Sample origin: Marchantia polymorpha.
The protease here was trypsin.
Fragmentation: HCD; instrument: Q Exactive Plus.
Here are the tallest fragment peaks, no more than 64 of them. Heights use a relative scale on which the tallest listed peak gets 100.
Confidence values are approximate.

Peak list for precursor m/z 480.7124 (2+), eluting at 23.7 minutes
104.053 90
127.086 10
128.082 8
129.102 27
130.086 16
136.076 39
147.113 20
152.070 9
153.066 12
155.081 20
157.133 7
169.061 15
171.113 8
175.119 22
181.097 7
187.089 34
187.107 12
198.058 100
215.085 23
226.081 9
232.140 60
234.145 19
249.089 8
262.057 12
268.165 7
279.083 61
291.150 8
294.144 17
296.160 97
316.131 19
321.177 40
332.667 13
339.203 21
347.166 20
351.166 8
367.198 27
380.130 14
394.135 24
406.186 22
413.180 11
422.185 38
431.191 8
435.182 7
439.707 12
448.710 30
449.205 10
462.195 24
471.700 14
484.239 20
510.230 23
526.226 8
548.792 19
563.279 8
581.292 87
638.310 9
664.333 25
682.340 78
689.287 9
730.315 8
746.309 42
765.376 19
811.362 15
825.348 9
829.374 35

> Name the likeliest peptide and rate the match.
MM[Oxidation]TPYSSK (99%)

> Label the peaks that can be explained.
147.113 (y1) | 234.145 (y2) | 321.177 (y3) | 484.239 (y4) | 581.292 (y5) | 291.150 (y5^2+) | 682.340 (y6) | 829.374 (y7) | 279.083 (b2) | 380.130 (b3) | 129.102 (y1-H2O) | 130.086 (y1-NH3) | 563.279 (y5-H2O) | 664.333 (y6-H2O) | 332.667 (y6-H2O^2+) | 765.376 (y7-CH4SO) | 811.362 (y7-H2O) | 406.186 (y7-H2O^2+) | 215.085 (b2-CH4SO) | 316.131 (b3-CH4SO) | 448.710 (prec-CH4SO^2+) | 249.089 (M[Oxidation]T internal) | 449.205 (TPYS internal) | 104.053 (imm M) | 136.076 (imm Y)

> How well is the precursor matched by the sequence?
We calculate m/z 480.7119, so the error is +1.0 ppm.